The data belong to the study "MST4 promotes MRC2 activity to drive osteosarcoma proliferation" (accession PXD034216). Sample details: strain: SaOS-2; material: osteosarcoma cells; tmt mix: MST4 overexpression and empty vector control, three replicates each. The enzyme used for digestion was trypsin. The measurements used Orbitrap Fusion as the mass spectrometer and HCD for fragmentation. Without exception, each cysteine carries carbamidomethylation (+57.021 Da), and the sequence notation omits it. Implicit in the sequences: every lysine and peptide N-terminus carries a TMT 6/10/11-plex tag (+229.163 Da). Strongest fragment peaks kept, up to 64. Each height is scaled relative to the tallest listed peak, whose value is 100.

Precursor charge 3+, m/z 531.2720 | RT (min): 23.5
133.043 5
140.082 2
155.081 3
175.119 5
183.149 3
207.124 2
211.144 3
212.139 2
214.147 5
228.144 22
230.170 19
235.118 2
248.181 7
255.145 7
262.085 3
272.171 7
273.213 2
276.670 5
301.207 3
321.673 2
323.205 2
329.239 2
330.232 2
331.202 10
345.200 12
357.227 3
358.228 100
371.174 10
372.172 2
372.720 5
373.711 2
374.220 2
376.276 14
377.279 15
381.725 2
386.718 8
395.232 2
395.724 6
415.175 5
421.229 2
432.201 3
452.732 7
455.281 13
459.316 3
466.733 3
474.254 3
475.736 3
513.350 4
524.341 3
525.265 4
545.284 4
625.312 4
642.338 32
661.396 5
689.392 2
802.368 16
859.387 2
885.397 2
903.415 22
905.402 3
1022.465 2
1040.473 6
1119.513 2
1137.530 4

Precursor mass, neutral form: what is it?
Take the m/z, subtract 1.00728, multiply what remains by 3, and you get 1590.794 Da.

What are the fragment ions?
133.043 -> imm. C(cam), 155.081 -> internal GP, 175.119 -> y1, 183.149 -> internal PL-CO, 207.124 -> internal PH-CO, 211.144 -> internal PL, 230.170 -> cleaved tag, 235.118 -> internal PH, 255.145 -> y2-NH3, 262.085 -> internal TC, 272.171 -> y2, 273.213 -> a1, 301.207 -> b1, 321.673 -> y5++, 330.232 -> a2, 345.200 -> b5++, 358.228 -> b2, 371.174 -> internal CPL, 386.718 -> b6-H2O++, 395.724 -> b6++, 415.175 -> y3-NH3, 432.201 -> y3, 455.281 -> b3, 466.733 -> b7-H2O++, 475.736 -> b7++, 525.265 -> precursor-H2O+++, 545.284 -> y4, 625.312 -> y5-NH3, 642.338 -> y5, 661.396 -> a5, 689.392 -> b5, 802.368 -> y6, 885.397 -> y7-H2O, 903.415 -> y7, 1022.465 -> y8-H2O, 1040.473 -> y8, 1119.513 -> y9-H2O, 1137.530 -> y9

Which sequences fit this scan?
AGPPHTCPLCPR
Certainty: 0.99